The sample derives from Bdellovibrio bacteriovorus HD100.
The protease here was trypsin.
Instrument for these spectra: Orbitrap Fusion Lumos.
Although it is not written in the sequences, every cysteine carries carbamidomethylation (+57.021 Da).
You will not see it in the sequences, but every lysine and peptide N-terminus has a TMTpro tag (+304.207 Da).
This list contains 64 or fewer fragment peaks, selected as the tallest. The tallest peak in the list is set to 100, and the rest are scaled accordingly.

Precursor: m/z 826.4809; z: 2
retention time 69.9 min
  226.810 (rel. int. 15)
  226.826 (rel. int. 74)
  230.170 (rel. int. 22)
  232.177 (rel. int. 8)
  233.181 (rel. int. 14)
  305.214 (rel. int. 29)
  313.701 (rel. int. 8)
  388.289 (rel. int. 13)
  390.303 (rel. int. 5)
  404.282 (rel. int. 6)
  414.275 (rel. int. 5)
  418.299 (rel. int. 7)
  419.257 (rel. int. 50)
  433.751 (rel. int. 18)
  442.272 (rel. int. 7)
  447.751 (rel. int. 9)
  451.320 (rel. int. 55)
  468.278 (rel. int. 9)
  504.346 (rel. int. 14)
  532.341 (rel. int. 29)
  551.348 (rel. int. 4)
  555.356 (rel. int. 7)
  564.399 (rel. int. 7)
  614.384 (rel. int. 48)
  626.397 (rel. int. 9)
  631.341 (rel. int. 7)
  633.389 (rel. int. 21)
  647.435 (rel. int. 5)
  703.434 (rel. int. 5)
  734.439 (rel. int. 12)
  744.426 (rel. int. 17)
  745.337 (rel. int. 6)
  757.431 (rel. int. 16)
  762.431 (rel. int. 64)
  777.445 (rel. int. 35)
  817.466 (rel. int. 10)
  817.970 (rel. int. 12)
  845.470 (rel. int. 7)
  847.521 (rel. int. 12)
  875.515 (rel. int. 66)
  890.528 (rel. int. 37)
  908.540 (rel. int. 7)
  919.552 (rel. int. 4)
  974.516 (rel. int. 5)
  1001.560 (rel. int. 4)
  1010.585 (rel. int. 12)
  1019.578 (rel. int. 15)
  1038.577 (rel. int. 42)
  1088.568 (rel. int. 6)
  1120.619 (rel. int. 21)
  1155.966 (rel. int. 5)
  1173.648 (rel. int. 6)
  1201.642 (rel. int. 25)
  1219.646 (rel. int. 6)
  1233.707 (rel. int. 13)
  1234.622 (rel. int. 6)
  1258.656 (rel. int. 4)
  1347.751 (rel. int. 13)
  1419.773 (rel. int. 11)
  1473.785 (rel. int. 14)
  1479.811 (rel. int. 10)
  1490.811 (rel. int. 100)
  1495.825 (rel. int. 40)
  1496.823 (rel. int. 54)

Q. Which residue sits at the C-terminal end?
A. Lysine, K.

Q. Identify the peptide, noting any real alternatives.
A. NITELYYK
Confidence in the match: 99%
Also possible: none in contention

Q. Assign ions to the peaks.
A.
| m/z | ion |
|---|---|
| 451.320 | y1+ |
| 614.384 | y2+ |
| 777.445 | y3+ |
| 890.528 | y4+ |
| 1019.578 | y5+ |
| 1120.619 | y6+ |
| 1233.707 | y7+ |
| 419.257 | b1+ |
| 532.341 | b2+ |
| 633.389 | b3+ |
| 762.431 | b4+ |
| 875.515 | b5+ |
| 1038.577 | b6+ |
| 1201.642 | b7+ |
| 1001.560 | y5-H2O+ |
| 744.426 | b4-H2O+ |
| 504.346 | a2+ |
| 734.439 | a4+ |
| 847.521 | a5+ |
| 1010.585 | a6+ |
| 1173.648 | a7+ |
| 817.970 | prec-NH3++ |
| 305.214 | intact tag |